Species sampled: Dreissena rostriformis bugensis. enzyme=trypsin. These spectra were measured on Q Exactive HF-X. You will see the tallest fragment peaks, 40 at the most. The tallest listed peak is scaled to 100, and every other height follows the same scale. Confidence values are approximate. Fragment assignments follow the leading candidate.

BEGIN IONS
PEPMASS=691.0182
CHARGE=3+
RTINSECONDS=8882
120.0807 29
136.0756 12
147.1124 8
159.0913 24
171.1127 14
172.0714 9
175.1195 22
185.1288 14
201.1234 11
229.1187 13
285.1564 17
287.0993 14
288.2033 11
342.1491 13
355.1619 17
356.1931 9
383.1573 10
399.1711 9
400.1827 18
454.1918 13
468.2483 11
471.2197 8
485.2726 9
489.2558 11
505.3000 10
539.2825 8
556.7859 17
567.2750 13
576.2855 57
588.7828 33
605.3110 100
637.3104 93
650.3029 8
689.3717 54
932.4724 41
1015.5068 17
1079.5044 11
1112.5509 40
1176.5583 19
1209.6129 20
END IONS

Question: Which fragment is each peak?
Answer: y1 (175.1195) | y3 (489.2558) | y4 (576.2855) | y5 (689.3717) | y7 (932.4724) | y8 (1079.5044) | y9 (1176.5583) | y9 2+ (588.7828) | y10 2+ (637.3104) | b2 (229.1187) | b4 (400.1827) | y8-CH4SO (1015.5068) | y9-CH4SO 2+ (556.7859) | y10-CH4SO (1209.6129) | y10-CH4SO 2+ (605.3110) | b4-NH3 (383.1573) | b6-NH3 (567.2750) | a2 (201.1234) | int GL (171.1127) | int NG (172.0714) | int LA (185.1288) | int NGL (285.1564) | int DNG (287.0993) | int PPM[Oxidation] (342.1491) | int NGLA (356.1931) | int PPM[Oxidation]G (399.1711) | imm W (159.0913)

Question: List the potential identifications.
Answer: LDNGLALTPPM[Oxidation]GWLSWQR
Estimated confidence: fairly high

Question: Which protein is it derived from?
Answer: Alpha-galactosidase (DPMN_113170, A0A9D4KHH6, Dreissena polymorpha), residues 17 to 34.

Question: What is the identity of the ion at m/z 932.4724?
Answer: Assignment for m/z 932.4724: y7, i.e. the last 7 residues (GWLSWQR), charge 1+.

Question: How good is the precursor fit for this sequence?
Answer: A theoretical m/z of 691.0192 puts the error at -1.4 ppm.

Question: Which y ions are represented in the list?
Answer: y1, y3, y4, y5, y7, y8, y9 and y10.